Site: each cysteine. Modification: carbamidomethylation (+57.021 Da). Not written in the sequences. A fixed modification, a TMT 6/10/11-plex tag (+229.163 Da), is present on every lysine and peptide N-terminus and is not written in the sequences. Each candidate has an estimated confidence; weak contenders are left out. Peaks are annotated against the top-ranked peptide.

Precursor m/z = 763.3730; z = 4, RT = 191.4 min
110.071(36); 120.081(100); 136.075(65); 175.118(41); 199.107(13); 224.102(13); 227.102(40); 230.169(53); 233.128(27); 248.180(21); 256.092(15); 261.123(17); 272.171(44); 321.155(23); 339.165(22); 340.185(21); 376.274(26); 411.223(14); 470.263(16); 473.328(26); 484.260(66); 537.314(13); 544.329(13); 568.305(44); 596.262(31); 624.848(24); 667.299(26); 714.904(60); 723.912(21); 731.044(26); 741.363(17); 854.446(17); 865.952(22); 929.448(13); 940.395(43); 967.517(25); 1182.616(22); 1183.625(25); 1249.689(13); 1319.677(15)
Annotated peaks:
110.071  imm(H)
120.081  imm(F)
136.075  imm(Y)
175.118  y1
230.169  cleaved tag
340.185  internal PEL
411.223  internal PELA
596.262  b4
667.299  b5
741.363  y6
854.446  y7
929.448  b17-H3PO4++
940.395  b8
1182.616  y10
1183.625  y10 M+1
1319.677  y11
ID: T[Phospho]GGAAGTDFAYPELAHSQILAQHTER (strong, 90%)
Chemical formula: C127[13C]4H202N36[15N]O45P | Matched intensity: 46% | Backbone bonds with an ion: 8 of 25 | From protein: PF6 protein (CHLRE_10g434400v5, Q9ATK5) | Residues: 2002-2027 | Organism: Chlamydomonas reinhardtii

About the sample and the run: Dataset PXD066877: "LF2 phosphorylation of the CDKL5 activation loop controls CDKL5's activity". The sample comes from Chlamydomonas reinhardtii. The study asks how the kinase CDKL5 (LF5) is activated by LF2 and how its loss changes cilia in Chlamydomonas. Purified flagella from wild type and lf5 mutant cells, along with CDKL5 mutant and rescued strains, were compared by TMT-labelled proteomics and phosphoproteomics. Each run holds a TMT mix of several strains. Experimental condition: method: TMT 6-plex, Q Exactive Plus. For digestion, trypsin was used. Method used for fragmentation: HCD.